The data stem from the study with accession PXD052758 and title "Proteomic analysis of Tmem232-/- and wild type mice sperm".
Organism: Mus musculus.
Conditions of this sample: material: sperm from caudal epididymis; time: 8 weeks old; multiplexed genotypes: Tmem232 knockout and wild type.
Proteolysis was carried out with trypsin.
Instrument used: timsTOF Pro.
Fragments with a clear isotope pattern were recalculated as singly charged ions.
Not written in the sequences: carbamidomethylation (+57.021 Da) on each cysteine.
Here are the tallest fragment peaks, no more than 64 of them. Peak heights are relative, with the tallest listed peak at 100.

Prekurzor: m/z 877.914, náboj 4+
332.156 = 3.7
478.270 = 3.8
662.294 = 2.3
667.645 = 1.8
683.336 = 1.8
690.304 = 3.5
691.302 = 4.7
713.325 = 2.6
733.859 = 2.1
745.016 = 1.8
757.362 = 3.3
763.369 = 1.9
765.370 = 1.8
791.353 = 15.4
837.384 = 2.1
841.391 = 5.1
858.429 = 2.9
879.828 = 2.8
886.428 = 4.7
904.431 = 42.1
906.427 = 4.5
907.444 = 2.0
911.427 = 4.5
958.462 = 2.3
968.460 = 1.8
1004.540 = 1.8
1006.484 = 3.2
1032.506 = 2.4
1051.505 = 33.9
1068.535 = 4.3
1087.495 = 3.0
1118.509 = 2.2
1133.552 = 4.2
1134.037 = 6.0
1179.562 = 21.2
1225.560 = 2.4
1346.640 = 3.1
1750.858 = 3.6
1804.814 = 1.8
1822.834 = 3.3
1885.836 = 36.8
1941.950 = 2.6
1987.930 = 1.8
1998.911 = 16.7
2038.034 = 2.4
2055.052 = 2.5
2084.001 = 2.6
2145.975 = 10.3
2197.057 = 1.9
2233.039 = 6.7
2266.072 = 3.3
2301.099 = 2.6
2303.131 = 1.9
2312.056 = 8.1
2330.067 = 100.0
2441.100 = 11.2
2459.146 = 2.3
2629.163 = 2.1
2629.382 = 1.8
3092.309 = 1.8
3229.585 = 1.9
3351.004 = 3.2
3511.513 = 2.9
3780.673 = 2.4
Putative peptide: FRCPETLFQPSFIGM(+15.99)ESAGIHETTYN(+0.98)SIMK
How sure: 80%
Precursor neutral mass: 3507.627 Da
Explained peaks:
y4	478.270
b5	690.304
y20^3	745.016
b6	791.353
y15^2	841.391
b7-H2O	886.428
b7	904.431
y8	958.462
b8	1051.505
y9	1087.495
b20-H2O^2	1134.037
b9	1179.562
b11-NH3	1346.640
y17	1885.836
y18	1998.911
y19	2145.975
y20	2233.039
y21-CH4SO	2266.072
y21-H2O	2312.056
y21	2330.067
y22-NH3	2441.100